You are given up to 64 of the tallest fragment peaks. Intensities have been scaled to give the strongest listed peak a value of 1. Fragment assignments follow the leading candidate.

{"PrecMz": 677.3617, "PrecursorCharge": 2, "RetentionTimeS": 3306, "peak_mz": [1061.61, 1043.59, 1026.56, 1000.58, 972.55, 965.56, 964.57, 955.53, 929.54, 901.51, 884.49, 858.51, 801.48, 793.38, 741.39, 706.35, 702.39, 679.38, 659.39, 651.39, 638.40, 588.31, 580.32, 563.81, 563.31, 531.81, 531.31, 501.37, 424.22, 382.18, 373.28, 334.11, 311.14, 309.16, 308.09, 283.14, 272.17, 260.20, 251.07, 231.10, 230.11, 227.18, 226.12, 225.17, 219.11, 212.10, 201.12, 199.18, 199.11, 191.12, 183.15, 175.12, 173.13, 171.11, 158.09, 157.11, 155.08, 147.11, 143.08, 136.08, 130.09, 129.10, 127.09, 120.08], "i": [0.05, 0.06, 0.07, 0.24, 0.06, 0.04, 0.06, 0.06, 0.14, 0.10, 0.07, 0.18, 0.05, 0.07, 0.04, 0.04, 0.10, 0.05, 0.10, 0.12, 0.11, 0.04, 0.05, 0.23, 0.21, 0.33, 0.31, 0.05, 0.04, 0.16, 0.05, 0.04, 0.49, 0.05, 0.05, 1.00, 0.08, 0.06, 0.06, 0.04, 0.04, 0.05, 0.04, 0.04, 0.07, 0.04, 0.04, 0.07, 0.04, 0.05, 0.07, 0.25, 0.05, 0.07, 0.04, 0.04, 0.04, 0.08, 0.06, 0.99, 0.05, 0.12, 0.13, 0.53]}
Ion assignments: no assignments
Rank 1: no peptide assigned
Precursor neutral mass: 1352.709 Da

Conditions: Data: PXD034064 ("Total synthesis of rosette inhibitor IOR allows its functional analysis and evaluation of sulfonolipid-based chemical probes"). The proteins underwent trypsin digestion.